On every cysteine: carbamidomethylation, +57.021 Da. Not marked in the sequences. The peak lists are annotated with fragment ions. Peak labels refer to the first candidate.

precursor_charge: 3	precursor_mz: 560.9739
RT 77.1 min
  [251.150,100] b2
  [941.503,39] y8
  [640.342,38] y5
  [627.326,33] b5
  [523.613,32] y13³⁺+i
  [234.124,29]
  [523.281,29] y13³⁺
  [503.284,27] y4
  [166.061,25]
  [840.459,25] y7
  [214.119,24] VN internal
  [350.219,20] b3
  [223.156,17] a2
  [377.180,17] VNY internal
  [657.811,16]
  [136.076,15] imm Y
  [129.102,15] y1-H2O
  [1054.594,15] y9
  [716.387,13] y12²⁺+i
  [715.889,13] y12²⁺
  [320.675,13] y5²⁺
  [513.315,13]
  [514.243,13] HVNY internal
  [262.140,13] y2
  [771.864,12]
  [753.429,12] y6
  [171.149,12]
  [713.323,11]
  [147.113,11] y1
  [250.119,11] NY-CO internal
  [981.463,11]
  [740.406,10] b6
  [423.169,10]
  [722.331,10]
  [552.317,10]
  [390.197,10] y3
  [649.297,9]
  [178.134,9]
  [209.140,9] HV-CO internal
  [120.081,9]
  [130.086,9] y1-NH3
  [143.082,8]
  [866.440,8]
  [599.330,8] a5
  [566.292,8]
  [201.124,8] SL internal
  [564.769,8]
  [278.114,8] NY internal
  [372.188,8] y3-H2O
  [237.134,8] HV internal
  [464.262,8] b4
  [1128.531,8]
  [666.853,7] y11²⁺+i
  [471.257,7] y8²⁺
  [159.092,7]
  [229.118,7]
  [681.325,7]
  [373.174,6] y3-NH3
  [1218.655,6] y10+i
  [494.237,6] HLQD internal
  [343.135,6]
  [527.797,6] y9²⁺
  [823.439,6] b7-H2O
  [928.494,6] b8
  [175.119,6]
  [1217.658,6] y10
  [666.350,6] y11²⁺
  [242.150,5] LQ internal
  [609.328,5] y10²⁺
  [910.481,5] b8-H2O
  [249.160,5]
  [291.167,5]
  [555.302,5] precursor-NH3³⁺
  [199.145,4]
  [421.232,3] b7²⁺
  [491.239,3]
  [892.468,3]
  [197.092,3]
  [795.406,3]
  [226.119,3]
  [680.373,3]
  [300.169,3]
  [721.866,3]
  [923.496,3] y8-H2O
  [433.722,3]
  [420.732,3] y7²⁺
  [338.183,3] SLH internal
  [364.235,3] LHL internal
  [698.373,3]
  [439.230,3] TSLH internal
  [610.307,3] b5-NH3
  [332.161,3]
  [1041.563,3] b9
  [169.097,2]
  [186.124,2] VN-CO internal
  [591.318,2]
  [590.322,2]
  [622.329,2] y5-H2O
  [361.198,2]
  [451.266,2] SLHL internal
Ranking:
- LHVNYLTSLHLQDK 99%
Modifications: none; Formula: C76H121N21O22; Intensity explained: 70%; Cleavages seen: 13 of 13; Source protein: AT-rich interactive domain-containing protein 5B (ARID5B, Q14865); Measured neutral mass: 1679.900 Da; Residues the ladder does not order: none

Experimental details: Material from Homo sapiens was analysed. Conditions of this sample: strain: COLO320. The protease here was trypsin. The fragmentation method was HCD.